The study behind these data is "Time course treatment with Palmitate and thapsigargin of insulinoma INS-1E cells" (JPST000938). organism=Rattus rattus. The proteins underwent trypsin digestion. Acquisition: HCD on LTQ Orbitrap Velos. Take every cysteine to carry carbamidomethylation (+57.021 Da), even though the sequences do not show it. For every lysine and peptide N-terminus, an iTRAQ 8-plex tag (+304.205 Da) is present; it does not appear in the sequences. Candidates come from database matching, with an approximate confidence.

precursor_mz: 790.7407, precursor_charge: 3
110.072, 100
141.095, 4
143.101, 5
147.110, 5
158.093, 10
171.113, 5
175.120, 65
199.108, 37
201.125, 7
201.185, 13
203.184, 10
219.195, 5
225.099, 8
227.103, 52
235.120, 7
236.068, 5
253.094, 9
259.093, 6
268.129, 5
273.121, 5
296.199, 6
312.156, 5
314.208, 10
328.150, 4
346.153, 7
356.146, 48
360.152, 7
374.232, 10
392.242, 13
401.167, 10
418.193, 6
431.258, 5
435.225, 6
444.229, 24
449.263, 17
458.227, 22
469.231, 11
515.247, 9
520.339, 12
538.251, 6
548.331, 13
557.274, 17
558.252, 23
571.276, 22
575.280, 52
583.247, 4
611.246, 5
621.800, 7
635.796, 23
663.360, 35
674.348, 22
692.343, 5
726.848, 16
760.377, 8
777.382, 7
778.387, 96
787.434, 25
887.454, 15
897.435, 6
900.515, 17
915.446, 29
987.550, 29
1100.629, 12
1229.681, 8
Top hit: SGVDDHPEELSLLVPTSDR
P(correct): 99%
Formula: C94[13C]7H164N27[15N]O37
Calculated monoisotopic mass: 2369.2017 Da
Precursor error: -0.6 ppm
Backbone bonds with an ion: 14 of 18
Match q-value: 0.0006
Ion assignments:
175.12  y1
575.28  y5
674.35  y6
787.43  y7
900.52  y8
987.55  y9
1100.63  y10
1229.68  y11
392.24  b1
449.26  b2
548.33  b3
663.36  b4
778.39  b5
915.45  b6
458.23  b6^2+
571.28  b8^2+
635.80  b9^2+
692.34  b10^2+
158.09  y1-NH3
273.12  y2-NH3
360.15  y3-NH3
557.27  y5-H2O
558.25  y5-NH3
431.26  b2-H2O
760.38  b5-H2O
897.44  b6-H2O
726.85  b11-H2O^2+
520.34  a3
887.45  a6
171.11  int. PT-CO
199.11  int. PT
201.13  int. LS
225.10  int. DH-CO
227.10  int. PE
235.12  int. HP
253.09  int. DH
259.09  int. EE
296.20  int. LSL-H2O
314.21  int. LSL
356.15  int. PEE
401.17  int. PTSD
469.23  int. PEEL
110.07  Imm-H